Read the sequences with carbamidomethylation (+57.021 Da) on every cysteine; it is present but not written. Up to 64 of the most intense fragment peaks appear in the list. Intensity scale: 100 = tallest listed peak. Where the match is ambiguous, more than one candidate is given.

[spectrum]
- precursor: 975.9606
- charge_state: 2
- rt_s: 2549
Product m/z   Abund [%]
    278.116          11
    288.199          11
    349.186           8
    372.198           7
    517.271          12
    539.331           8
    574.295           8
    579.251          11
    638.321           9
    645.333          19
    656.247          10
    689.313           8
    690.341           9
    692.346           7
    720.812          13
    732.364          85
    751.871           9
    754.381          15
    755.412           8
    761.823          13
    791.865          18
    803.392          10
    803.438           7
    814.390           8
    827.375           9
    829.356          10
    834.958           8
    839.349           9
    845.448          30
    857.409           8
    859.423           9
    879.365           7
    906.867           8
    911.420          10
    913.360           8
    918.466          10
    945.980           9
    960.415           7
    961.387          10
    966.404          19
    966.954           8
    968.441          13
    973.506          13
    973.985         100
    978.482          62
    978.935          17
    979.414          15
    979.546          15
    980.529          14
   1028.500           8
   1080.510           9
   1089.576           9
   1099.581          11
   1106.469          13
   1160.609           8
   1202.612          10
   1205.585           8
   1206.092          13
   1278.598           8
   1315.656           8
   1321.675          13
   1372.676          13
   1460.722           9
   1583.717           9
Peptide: GEASFSGNDLQISQNDLR
Reliability: 90%
Precursor neutral mass: 1949.907 Da | Order not fixed by the main ion series: G1-S6, N8-L10, N15-D16, L17-R18
Fragment matches:
y2: 288.199
y4: 517.271
y5: 645.333
y6: 732.364
y7: 845.448
y8: 973.506
y11: 1315.656
y12: 1372.676
b11: 1106.469
b10-H2O: 960.415
b10-NH3: 961.387
precursor-H2O 2+: 966.954

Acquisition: Origin (species): Arabidopsis thaliana. Conditions of this sample: extract: IgG bead affinity purification, in-gel tryptic digest. The peptides come from proteins digested with trypsin. The mass spectrometer was maXis.